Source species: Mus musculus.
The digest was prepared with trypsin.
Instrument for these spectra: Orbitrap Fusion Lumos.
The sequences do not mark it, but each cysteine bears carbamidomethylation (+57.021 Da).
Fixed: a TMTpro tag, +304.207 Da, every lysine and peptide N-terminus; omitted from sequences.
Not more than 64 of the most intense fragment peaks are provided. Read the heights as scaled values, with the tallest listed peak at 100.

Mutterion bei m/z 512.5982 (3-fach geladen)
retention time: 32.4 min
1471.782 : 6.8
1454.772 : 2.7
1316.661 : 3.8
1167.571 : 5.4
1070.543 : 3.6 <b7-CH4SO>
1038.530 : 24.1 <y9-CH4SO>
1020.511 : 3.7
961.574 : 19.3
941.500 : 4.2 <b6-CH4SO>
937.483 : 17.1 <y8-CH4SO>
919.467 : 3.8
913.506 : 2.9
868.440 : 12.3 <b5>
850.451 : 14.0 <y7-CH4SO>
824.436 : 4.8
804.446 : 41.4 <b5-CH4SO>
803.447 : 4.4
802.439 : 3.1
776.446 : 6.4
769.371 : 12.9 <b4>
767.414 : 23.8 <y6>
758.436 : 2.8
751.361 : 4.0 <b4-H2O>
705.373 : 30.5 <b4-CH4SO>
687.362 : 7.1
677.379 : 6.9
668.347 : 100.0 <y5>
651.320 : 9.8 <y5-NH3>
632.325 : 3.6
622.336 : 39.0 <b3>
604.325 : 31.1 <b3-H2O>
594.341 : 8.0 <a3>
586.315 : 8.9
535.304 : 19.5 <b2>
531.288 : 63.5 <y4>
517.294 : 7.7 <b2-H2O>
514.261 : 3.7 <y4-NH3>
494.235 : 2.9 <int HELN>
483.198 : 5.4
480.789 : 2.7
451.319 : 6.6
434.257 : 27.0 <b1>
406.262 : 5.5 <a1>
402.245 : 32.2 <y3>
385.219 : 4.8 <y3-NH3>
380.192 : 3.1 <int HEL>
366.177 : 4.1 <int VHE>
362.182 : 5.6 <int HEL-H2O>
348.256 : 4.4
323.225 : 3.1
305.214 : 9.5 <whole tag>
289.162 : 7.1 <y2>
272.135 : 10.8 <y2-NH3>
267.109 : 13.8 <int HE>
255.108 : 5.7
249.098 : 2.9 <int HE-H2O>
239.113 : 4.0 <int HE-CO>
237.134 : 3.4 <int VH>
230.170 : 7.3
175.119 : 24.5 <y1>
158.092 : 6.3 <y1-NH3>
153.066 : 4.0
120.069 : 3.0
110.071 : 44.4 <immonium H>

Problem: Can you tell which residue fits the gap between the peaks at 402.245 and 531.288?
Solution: The gap comes to 129.043. The residue that fits is glutamate (E), residue mass 129.043.

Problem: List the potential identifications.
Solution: ETSM(+15.99)VHELNR
Posterior probability: 99%
Other contenders: -

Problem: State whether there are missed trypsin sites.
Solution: Missed sites: 0.

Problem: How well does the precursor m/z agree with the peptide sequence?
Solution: m/z (calc) = 512.5984; error = -0.4 ppm.